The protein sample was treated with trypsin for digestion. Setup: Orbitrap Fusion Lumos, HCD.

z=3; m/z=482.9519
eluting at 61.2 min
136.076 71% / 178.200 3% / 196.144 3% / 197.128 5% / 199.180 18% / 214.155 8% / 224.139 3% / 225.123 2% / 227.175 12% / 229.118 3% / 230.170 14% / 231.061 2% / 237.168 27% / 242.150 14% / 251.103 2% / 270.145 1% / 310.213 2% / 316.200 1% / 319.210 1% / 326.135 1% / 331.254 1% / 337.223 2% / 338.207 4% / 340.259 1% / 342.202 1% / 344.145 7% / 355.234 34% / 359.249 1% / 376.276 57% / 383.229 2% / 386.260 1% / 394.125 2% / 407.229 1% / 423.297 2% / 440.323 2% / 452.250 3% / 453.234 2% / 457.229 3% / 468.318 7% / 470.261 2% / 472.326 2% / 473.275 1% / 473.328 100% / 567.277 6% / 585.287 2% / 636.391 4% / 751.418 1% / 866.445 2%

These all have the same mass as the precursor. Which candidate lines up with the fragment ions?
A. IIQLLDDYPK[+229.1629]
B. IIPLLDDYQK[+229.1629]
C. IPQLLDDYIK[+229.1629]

Answer A: IIQLLDDYPK[+229.1629]. The counts of b and y ions that match are 9 for A, 2 for B and 1 for C.

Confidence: confident, 99%
Identified fragments: 376.28: y1, 473.33: y2, 237.17: y2^2, 636.39: y3, 751.42: y4, 866.45: y5, 227.18: b2, 355.23: b3, 468.32: b4, 359.25: y1-NH3, 337.22: b3-H2O, 338.21: b3-NH3, 199.18: a2, 440.32: a4, 214.16: IQ-CO internal, 229.12: LD internal, 231.06: DD internal, 242.15: IQ internal, 342.20: LLD internal, 344.15: LDD internal, 394.13: DDY internal, 457.23: LLDD internal, 470.26: QLLD internal, 136.08: Imm-Y, 230.17: whole tag